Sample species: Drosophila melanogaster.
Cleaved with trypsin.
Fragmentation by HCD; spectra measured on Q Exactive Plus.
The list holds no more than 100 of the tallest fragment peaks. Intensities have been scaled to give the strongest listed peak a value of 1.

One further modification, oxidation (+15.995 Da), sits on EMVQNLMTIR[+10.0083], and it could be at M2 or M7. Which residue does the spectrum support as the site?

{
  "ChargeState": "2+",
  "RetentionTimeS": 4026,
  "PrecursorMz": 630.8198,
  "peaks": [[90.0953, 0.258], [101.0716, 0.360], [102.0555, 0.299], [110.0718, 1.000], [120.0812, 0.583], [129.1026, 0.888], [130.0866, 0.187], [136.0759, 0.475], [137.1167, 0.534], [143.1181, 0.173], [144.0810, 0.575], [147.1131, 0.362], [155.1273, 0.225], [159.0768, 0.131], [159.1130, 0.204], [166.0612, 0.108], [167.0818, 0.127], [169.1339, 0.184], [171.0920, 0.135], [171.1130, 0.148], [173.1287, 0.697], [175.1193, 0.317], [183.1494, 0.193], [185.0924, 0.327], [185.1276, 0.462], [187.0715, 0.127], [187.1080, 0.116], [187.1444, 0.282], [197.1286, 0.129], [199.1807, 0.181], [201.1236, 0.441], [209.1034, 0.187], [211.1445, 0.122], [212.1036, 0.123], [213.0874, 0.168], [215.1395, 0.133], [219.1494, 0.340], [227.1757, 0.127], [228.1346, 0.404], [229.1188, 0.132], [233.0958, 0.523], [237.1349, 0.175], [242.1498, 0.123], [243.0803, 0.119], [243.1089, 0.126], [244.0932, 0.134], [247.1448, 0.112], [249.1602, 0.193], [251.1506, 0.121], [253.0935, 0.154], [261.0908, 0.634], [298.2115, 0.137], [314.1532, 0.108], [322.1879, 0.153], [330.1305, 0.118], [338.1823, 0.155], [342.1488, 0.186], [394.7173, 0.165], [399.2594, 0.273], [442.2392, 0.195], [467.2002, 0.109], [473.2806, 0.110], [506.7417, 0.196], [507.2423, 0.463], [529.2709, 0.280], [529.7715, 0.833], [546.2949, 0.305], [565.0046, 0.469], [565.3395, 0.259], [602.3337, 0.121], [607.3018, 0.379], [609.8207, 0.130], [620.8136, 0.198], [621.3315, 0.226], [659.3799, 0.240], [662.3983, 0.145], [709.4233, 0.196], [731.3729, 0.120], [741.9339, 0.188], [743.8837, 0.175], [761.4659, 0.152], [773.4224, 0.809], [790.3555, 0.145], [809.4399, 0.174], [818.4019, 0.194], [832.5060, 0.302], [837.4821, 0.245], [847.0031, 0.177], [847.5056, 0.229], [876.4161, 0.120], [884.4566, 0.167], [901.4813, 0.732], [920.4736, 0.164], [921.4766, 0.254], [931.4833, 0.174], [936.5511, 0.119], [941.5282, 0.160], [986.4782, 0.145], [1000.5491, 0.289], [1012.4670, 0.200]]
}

EMVQNLM[+15.9949]TIR[+10.0083], modified at M7. Ion evidence (b2 at 261.0908, y6 at 773.4224 and y7 at 901.4813) fits M7, not M2.

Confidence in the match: very high
Ions assigned:
185.1276: y1
298.2115: y2
399.2594: y3
546.2949: y4
659.3799: y5
773.4224: y6
901.4813: y7
1000.5491: y8
261.0908: b2
529.2709: y4-NH3
709.4233: y6-CH4SO
837.4821: y7-CH4SO
884.4566: y7-NH3
442.2392: y7-H2O++
936.5511: y8-CH4SO
243.0803: b2-H2O
342.1488: b3-H2O
102.0555: a1
233.0958: a2
101.0716: immonium Q